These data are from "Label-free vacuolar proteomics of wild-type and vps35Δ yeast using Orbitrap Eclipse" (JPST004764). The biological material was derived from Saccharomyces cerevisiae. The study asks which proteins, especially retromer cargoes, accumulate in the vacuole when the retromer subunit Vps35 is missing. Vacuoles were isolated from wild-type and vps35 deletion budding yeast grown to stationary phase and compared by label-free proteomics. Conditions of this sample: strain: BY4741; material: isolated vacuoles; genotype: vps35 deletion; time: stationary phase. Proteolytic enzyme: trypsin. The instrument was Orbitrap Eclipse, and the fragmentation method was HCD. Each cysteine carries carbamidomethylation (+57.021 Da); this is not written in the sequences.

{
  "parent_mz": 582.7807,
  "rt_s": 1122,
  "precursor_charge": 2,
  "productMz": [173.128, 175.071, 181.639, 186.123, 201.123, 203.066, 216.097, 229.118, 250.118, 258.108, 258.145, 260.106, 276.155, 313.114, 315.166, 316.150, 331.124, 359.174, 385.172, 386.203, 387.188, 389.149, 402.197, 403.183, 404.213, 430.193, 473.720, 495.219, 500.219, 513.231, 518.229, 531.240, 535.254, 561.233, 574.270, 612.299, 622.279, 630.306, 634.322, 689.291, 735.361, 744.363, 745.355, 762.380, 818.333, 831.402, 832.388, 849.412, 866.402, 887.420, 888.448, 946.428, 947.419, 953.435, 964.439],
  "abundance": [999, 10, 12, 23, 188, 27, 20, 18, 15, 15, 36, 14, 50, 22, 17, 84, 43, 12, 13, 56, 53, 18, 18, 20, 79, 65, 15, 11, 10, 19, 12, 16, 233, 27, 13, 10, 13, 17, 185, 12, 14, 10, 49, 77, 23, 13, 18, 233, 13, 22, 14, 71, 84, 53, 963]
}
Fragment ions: {"y2 +EK": 276.155, "y3 +Q": 404.213, "y4 +M": 535.254, "y5 +V": 634.322, "y6 +Q": 762.380, "y7 +S": 849.412, "y8 +D": 964.439, "b2 +SI": 201.123, "b3 +D": 316.150, "b4 +S": 403.183, "b5 +Q": 531.240, "b6 +V": 630.306, "y2-H2O": 258.145, "y3-H2O": 386.203, "y3-NH3": 387.188, "y4-NH3": 518.229, "y6-H2O": 744.363, "y6-NH3": 745.355, "y7-H2O": 831.402, "y7-NH3": 832.388, "y8-H2O": 946.428, "y8-NH3": 947.419, "y8-H2O++": 473.720, "b4-H2O": 385.172, "b5-H2O": 513.231, "b6-H2O": 612.299, "a2": 173.128, "parent-NH3++": 574.270, "internal DS-CO": 175.071, "internal DS": 203.066, "internal SQ": 216.097, "internal ID": 229.118, "internal QE": 258.108, "internal MQ": 260.106, "internal DSQ-H2O": 313.114, "internal SQV": 315.166, "internal DSQ": 331.124, "internal QVM": 359.174, "internal MQE": 389.149, "internal DSQV": 430.193}
Best candidate: SIDSQVMQEK
Conf.: 0.99
Elemental formula: C47H81N13O19S | Calculated mass: 1163.5492 Da | Intensity explained: 93% | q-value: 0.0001 | Taxon: Saccharomyces cerevisiae | Observed mass: 1163.547 Da